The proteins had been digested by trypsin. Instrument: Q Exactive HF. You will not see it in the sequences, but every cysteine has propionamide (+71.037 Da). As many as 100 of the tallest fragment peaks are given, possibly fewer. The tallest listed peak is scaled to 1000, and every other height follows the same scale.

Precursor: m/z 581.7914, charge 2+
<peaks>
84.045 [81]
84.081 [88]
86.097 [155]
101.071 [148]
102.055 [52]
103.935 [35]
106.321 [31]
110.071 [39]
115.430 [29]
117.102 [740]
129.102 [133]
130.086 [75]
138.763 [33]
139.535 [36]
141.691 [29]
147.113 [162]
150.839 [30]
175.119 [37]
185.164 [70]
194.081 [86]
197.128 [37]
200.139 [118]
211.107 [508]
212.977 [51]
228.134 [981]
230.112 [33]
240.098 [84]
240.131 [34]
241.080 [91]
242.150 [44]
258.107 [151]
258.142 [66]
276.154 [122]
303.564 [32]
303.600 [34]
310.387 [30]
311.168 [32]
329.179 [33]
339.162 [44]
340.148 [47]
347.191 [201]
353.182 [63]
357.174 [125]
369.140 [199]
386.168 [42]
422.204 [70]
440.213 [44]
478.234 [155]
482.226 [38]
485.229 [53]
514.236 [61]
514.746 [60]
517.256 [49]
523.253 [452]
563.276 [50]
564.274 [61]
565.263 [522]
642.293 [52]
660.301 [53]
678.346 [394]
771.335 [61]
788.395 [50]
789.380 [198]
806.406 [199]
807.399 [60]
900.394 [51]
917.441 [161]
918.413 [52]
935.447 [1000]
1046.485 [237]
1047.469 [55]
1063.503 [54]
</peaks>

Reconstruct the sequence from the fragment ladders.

Given a precursor m/z of 581.7914 and a charge of 2+, the neutral mass equals 1161.568 Da.

Reading the y ions from the C-terminus, with water plus a proton (19.018) as the start:
y1 147.113: +128.095 = K
y2 276.154: +129.041 = E
y3 347.191: +71.037 = A
y4 478.234: +131.043 = M
y5 565.263: +87.029 = S
y6 678.346: +113.083 = L/I
y7 806.406: +128.060 = Q
y8 935.447: +129.041 = E
y9 1063.503: +128.056 = Q
MH+ exceeds the last y ion by 99.07, corresponding to V

b fragments, read from the N-terminus, starting with one proton (1.007):
b2 228.134: +227.127 = a gap that fits A + R, or L/I + N, or Q + V (order open)
b3 357.174: +129.040 = E
b4 485.229: +128.055 = Q

The sequence assigned to this spectrum is VQEQLSMAEK, and its computed mass is 1161.570 Da. These steps cannot tell L from I.

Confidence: 0.99
Matched peaks: imm. E-18 84.045 | imm. K-17 84.081 | imm. L/I 86.097 | imm. Q 101.071 | imm. E 102.055 | y1-18 129.102 | y1-17 130.086 | y1 147.113 | a2 200.139 | b2-17 211.107 | b2 228.134 | int. QE-28 230.112 | int. QE-18 240.098 | int. QL 242.150 | int. QE 258.107 | y2-18 258.142 | y2 276.154 | a3 329.179 | b3-18 339.162 | b3-17 340.148 | y3 347.191 | b3 357.174 | int. QEQ 386.168 | y4 478.234 | b4 485.229 | y9-18(2+) 523.253 | y5 565.263 | y6 678.346 | y7-18 788.395 | y7-17 789.380 | y7 806.406 | y8-18 917.441 | y8-17 918.413 | y8 935.447 | y9-17 1046.485 | y9 1063.503